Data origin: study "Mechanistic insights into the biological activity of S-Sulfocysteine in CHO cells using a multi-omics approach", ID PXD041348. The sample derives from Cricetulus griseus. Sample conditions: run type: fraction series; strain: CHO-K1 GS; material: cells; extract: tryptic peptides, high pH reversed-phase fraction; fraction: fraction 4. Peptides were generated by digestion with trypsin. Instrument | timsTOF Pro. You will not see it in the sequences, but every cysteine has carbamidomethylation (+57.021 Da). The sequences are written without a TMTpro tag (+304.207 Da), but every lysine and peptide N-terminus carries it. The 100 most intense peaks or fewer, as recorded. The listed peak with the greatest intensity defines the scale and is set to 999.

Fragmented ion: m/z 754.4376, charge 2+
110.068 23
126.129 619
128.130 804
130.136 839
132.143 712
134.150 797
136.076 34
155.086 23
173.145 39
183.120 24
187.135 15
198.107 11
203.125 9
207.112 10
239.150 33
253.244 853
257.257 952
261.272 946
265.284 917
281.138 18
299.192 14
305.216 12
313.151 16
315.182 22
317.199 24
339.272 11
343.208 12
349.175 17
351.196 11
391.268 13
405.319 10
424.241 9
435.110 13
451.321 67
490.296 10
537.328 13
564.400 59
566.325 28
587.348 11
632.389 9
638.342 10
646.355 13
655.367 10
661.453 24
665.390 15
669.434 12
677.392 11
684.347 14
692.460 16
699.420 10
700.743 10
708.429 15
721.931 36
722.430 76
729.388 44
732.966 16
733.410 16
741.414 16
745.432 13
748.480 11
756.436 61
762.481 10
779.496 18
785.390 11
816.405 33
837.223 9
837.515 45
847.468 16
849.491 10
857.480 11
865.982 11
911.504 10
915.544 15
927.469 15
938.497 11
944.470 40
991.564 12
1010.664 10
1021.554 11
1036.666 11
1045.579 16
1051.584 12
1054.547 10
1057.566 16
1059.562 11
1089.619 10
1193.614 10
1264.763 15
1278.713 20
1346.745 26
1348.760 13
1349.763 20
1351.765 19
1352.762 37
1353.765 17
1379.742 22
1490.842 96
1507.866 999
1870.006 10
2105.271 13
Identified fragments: 126.129 (reporter ion) | 128.130 (reporter ion) | 130.136 (reporter ion) | 132.143 (reporter ion) | 134.150 (reporter ion) | 136.076 (immonium Y) | 305.216 (intact tag) | 391.268 (a1) | 451.321 (y1) | 564.400 (y2) | 566.325 (b2) | 692.460 (y3) | 729.388 (b3) | 745.432 (precursor-H2O++) | 762.481 (y4-NH3) | 779.496 (y4) | 816.405 (b4) | 927.469 (b5-NH3) | 944.470 (b5) | 1057.566 (b6) | 1089.619 (y6) | 1507.866 (precursor)
Best hit: NFYSQLK
ID confidence: 90%
Monoisotopic mass: 1506.8692 Da | Mass error: -5.6 ppm | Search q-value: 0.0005 | Measured neutral mass: 1506.861 Da | Residues whose order the peaks leave open: none